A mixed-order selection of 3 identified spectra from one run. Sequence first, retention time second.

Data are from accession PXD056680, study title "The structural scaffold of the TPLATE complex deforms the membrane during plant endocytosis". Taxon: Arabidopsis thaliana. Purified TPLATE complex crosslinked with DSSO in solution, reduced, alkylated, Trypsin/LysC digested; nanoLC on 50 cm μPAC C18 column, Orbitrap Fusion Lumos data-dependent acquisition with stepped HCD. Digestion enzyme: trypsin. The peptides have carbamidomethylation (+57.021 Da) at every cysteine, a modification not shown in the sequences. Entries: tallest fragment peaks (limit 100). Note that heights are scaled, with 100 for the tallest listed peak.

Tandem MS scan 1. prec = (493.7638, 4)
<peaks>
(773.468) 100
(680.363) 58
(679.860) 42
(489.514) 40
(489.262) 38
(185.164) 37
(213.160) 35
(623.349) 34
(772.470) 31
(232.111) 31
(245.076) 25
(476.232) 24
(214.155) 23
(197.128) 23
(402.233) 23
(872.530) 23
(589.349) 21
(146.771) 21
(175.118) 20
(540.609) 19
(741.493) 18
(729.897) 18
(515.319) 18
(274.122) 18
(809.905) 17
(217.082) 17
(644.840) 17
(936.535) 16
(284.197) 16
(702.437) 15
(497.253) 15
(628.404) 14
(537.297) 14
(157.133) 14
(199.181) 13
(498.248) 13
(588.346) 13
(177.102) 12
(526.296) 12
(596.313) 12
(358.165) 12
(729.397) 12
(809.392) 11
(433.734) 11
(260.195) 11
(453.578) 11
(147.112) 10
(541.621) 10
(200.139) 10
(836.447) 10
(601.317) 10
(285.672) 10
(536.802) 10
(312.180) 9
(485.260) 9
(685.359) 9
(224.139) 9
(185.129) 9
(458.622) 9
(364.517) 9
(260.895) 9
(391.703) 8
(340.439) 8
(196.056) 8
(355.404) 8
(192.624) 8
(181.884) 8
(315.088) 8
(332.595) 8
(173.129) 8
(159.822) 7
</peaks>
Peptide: QLLCVANTHVNVPHELK
Posterior probability: 90%
Assignments:
| m/z | ion |
|---|---|
| 147.112 | y1 |
| 260.195 | y2 |
| 526.296 | y4 |
| 623.349 | y5 |
| 312.180 | y5++ |
| 836.447 | y7 |
| 536.802 | y9++ |
| 679.860 | y12++ |
| 453.578 | y12+++ |
| 729.397 | y13++ |
| 685.359 | b6 |
| 224.139 | b2-H2O |
| 497.253 | b4-H2O |
| 498.248 | b4-NH3 |
| 596.313 | b5-H2O |
| 214.155 | a2 |
| 489.262 | parent-H2O++++ |
| 489.514 | parent-NH3++++ |
| 680.363 | y12++ M+1 |
| 729.897 | y13++ M+1 |
RT (min): 70.0

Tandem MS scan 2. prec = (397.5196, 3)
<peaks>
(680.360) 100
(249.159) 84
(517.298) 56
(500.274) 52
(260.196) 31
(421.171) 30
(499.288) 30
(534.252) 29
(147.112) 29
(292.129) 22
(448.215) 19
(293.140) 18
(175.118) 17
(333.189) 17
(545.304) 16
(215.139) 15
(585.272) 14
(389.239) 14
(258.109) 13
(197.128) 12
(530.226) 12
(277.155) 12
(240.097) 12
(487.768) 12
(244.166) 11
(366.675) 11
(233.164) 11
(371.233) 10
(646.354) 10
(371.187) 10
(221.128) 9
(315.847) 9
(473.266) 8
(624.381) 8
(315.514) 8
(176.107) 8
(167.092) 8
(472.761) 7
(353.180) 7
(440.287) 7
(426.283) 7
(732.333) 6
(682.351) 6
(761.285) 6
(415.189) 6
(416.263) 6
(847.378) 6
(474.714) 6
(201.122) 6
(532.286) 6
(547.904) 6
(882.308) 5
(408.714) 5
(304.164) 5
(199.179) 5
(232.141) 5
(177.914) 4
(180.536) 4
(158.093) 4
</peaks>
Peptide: IETDFHDTGR
Posterior probability: 99%
Assignments:
| m/z | ion |
|---|---|
| 175.118 | y1 |
| 232.141 | y2 |
| 333.189 | y3 |
| 448.215 | y4 |
| 585.272 | y5 |
| 293.140 | y5++ |
| 732.333 | y6 |
| 366.675 | y6++ |
| 847.378 | y7 |
| 474.714 | y8++ |
| 158.093 | y1-NH3 |
| 415.189 | y7-H2O++ |
| 530.226 | y9-H2O++ |
| 215.139 | a2 |
RT (min): 40.8

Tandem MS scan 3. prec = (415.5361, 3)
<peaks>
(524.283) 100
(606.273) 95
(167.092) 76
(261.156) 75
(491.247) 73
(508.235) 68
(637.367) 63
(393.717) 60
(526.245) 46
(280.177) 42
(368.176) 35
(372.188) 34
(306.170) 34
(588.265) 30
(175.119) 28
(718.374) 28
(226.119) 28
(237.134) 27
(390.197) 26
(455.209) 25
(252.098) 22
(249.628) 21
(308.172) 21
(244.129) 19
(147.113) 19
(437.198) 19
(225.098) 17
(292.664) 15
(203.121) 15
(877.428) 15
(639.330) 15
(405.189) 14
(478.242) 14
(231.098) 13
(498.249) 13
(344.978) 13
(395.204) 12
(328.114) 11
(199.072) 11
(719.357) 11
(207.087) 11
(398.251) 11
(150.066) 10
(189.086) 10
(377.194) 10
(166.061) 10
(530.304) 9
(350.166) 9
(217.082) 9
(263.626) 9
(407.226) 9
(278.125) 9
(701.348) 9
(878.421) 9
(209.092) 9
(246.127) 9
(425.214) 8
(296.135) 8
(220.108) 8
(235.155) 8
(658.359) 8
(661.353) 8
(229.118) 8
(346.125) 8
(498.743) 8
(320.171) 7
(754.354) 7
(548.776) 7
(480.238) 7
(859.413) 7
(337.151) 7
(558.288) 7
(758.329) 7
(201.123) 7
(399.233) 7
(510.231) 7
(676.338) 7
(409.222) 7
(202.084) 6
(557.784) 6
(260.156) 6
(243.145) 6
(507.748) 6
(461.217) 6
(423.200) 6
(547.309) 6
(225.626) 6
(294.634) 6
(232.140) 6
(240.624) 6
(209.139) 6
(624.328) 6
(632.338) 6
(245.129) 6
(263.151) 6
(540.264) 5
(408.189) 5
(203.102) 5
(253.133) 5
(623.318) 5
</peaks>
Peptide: MVHSALDTENK
Posterior probability: 99%
Assignments:
| m/z | ion |
|---|---|
| 147.113 | y1 |
| 261.156 | y2 |
| 390.197 | y3 |
| 491.247 | y4 |
| 246.127 | y4++ |
| 606.273 | y5 |
| 719.357 | y6 |
| 877.428 | y8 |
| 507.748 | y9++ |
| 368.176 | b3 |
| 455.209 | b4 |
| 526.245 | b5 |
| 263.626 | b5++ |
| 639.330 | b6 |
| 320.171 | b6++ |
| 754.354 | b7 |
| 243.145 | y2-H2O |
| 244.129 | y2-NH3 |
| 372.188 | y3-H2O |
| 588.265 | y5-H2O |
| 294.634 | y5-H2O++ |
| 701.348 | y6-H2O |
| 859.413 | y8-H2O |
| 498.743 | y9-H2O++ |
| 350.166 | b3-H2O |
| 437.198 | b4-H2O |
| 508.235 | b5-H2O |
| 203.121 | a2 |
| 498.249 | a5 |
| 189.086 | internal DT-CO |
| 199.072 | internal DT-H2O |
| 201.123 | internal LD-CO |
| 203.102 | internal TE-CO |
| 207.087 | internal HS-H2O |
| 209.139 | internal VH-CO |
| 217.082 | internal DT |
| 225.098 | internal HS |
| 229.118 | internal LD |
| 231.098 | internal TE |
| 237.134 | internal VH |
| 278.125 | internal HSA-H2O |
| 296.135 | internal HSA |
| 328.114 | internal DTE-H2O |
| 346.125 | internal DTE |
| 395.204 | internal VHSA |
| 409.222 | internal HSAL |
RT (min): 32.7